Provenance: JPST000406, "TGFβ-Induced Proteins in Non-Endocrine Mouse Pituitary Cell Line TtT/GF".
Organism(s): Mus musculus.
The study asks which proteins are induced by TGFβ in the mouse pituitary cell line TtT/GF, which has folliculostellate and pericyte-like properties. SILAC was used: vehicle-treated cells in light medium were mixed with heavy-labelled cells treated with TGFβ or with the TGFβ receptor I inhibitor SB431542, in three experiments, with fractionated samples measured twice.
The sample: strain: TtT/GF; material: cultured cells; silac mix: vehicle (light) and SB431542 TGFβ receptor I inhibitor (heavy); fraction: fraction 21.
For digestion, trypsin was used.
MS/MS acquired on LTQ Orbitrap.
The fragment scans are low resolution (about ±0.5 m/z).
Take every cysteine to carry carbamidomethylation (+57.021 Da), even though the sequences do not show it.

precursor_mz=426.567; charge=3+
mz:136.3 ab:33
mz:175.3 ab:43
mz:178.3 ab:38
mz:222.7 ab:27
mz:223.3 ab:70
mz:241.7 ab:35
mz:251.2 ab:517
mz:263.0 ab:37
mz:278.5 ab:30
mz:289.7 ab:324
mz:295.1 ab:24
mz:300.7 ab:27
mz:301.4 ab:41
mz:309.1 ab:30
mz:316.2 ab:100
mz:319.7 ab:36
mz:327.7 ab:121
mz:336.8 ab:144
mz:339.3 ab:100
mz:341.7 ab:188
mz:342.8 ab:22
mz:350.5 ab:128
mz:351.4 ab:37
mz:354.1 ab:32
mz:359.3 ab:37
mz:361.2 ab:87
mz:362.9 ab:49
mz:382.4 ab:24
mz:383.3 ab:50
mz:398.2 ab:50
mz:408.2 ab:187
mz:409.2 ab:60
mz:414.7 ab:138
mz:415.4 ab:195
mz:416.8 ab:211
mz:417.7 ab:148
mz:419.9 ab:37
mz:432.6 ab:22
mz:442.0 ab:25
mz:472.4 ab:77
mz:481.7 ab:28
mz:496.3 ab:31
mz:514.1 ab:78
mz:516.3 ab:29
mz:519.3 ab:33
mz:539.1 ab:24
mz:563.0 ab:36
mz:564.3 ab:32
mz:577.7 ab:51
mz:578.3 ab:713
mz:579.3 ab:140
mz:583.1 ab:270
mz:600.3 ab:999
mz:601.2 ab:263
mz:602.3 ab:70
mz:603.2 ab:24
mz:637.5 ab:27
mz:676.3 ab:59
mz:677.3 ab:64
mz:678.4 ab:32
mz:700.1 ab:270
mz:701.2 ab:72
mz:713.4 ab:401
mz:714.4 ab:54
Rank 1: K[Label:13C(6)]ESYSVYVYK[Label:13C(6)]
Estimated confidence: 99%
Formula: C48[13C]12H88N12O18; Matched intensity: 33%; Bond coverage: 5 of 9; Observed mass: 1276.679 Da
Fragment matches:
mz:136.3 ab:33 [n/a]
mz:175.3 ab:43 [n/a]
mz:178.3 ab:38 [n/a]
mz:222.7 ab:27 [n/a]
mz:223.3 ab:70 [n/a]
mz:241.7 ab:35 [n/a]
mz:251.2 ab:517 [n/a]
mz:263.0 ab:37 [n/a]
mz:278.5 ab:30 [n/a]
mz:289.7 ab:324 [y(4)(2+)]
mz:295.1 ab:24 [n/a]
mz:300.7 ab:27 [n/a]
mz:301.4 ab:41 [n/a]
mz:309.1 ab:30 [n/a]
mz:316.2 ab:100 [y(2)]
mz:319.7 ab:36 [n/a]
mz:327.7 ab:121 [n/a]
mz:336.8 ab:144 [n/a]
mz:339.3 ab:100 [y(5)(2+)]
mz:341.7 ab:188 [b(6)-18(2+)]
mz:342.8 ab:22 [n/a]
mz:350.5 ab:128 [b(6)(2+)]
mz:351.4 ab:37 [n/a]
mz:354.1 ab:32 [n/a]
mz:359.3 ab:37 [n/a]
mz:361.2 ab:87 [n/a]
mz:362.9 ab:49 [n/a]
mz:382.4 ab:24 [n/a]
mz:383.3 ab:50 [n/a]
mz:398.2 ab:50 [n/a]
mz:408.2 ab:187 [n/a]
mz:409.2 ab:60 [n/a]
mz:414.7 ab:138 [n/a]
mz:415.4 ab:195 [y(3)]
mz:416.8 ab:211 [n/a]
mz:417.7 ab:148 [n/a]
mz:419.9 ab:37 [n/a]
mz:432.6 ab:22 [n/a]
mz:442.0 ab:25 [n/a]
mz:472.4 ab:77 [n/a]
mz:481.7 ab:28 [n/a]
mz:496.3 ab:31 [n/a]
mz:514.1 ab:78 [b(4)]
mz:516.3 ab:29 [n/a]
mz:519.3 ab:33 [n/a]
mz:539.1 ab:24 [n/a]
mz:563.0 ab:36 [n/a]
mz:564.3 ab:32 [n/a]
mz:577.7 ab:51 [n/a]
mz:578.3 ab:713 [y(4)]
mz:579.3 ab:140 [y(4) isotope]
mz:583.1 ab:270 [n/a]
mz:600.3 ab:999 [n/a]
mz:601.2 ab:263 [n/a]
mz:602.3 ab:70 [n/a]
mz:603.2 ab:24 [n/a]
mz:637.5 ab:27 [n/a]
mz:676.3 ab:59 [n/a]
mz:677.3 ab:64 [y(5)]
mz:678.4 ab:32 [y(5) isotope]
mz:700.1 ab:270 [b(6)]
mz:701.2 ab:72 [b(6) isotope]
mz:713.4 ab:401 [n/a]
mz:714.4 ab:54 [n/a]